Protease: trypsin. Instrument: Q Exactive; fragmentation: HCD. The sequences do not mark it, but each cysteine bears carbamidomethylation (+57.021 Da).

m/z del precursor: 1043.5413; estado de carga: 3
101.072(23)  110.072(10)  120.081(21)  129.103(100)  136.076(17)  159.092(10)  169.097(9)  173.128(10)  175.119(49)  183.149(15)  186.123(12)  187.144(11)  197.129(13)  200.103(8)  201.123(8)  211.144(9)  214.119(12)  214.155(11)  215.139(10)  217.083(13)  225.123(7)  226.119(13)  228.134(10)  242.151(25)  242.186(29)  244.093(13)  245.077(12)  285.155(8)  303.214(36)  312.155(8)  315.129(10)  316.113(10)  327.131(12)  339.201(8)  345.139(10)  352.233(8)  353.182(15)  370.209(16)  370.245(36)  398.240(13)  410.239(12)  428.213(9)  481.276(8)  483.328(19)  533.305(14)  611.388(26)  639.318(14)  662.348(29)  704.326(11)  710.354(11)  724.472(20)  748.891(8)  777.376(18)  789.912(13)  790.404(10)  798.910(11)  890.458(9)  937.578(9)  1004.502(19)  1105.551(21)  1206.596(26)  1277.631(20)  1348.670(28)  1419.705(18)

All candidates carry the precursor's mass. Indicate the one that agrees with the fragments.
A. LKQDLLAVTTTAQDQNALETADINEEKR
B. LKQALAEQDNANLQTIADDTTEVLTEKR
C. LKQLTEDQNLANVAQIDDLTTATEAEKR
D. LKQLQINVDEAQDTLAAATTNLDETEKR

Option D. Matched b and y ions stand at 4 for A, 5 for B, 5 for C and 21 for D.

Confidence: almost certain
What each peak is: 175.119 [y1] | 303.214 [y2] | 370.245 [b3] | 242.186 [b2] | 662.348 [y5] | 1348.670 [y12] | 611.388 [b5] | 1206.596 [y10] | 242.151 [internal-QL] | 101.072 [immonium Q] | 1105.551 [y9] | 724.472 [b6] | 1277.631 [y11] | 483.328 [b4] | 1004.502 [y8] | 777.376 [y6] | 1419.705 [y13] | 370.209 [internal-QLQ] | 533.305 [y4] | 639.318 [y11++] | 217.083 [internal-DT] | 244.093 [internal-QD] | 789.912 [b14-H2O++] | 197.129 [internal-TL-H2O] | 327.131 [internal-QDT-H2O] | 245.077 [internal-DE] | 186.123 [internal-NV-CO] | 214.119 [internal-NV] | 214.155 [internal-QL-CO] | 798.910 [b14++] | 710.354 [y13++] | 187.144 [internal-TL-CO] | 790.404 [b14-NH3++] | 215.139 [internal-TL] | 315.129 [internal-AQD] | 316.113 [internal-DEA] | 228.134 [internal-IN] | 345.139 [internal-QDT] | 937.578 [b8] | 890.458 [y7] | 352.233 [b3-H2O] | 200.103 [internal-AQ]